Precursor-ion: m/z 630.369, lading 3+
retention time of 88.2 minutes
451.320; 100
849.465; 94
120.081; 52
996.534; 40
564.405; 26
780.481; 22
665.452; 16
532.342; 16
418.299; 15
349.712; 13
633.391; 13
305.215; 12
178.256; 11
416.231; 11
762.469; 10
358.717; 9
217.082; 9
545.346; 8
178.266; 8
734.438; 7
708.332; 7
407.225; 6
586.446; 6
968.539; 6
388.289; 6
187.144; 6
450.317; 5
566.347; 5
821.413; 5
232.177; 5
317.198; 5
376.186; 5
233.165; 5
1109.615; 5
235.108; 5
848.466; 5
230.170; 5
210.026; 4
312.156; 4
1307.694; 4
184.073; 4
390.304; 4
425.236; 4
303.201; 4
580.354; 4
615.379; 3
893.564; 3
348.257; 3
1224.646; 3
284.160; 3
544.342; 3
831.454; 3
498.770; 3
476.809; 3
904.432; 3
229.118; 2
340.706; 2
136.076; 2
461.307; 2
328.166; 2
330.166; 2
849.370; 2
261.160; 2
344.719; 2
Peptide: (+304.21)-LNTTDFLDTIK(+304.21)
Assignment confidence: high, 99%
PTMs: a TMTpro tag on the N-terminus and a TMTpro tag on K11
Chemical formula: C73[13C]14H143N15[15N]4O26
Bond coverage: 10 of 10
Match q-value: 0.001
From protein: Isocitrate dehydrogenase [NADP], mitochondrial (Idh2, P54071)
Position in protein: 432-442
Specificity: one end was not made by the enzyme
Residues the ladder does not order: none
Explained peaks: 451.320 is y1+, 849.465 is b5+, 120.081 is Imm-F, 996.534 is b6+, 564.405 is y2+, 780.481 is y4+, 665.452 is y3+, 532.342 is b2+, 418.299 is b1+, 633.391 is b3+, 305.215 is whole tag, 762.469 is y4-H2O+, 217.082 is int TD, 734.438 is b4+, 968.539 is a6+, 376.186 is int DFL, 233.165 is int FL-CO, 1109.615 is b7+, 312.156 is int LDT-H2O, 1307.694 is b9-H2O+, 390.304 is a1+, 615.379 is b3-H2O+, 893.564 is y5+, 1224.646 is b8+, 831.454 is b5-H2O+, 229.118 is int LD, 330.166 is int LDT, 261.160 is int FL

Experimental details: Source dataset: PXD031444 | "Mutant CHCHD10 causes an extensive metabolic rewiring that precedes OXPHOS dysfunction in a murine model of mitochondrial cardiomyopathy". The sample comes from Mus musculus. Sample details: material: heart. Digestion: trypsin. Note that the data were acquired on Orbitrap Fusion Lumos with HCD fragmentation.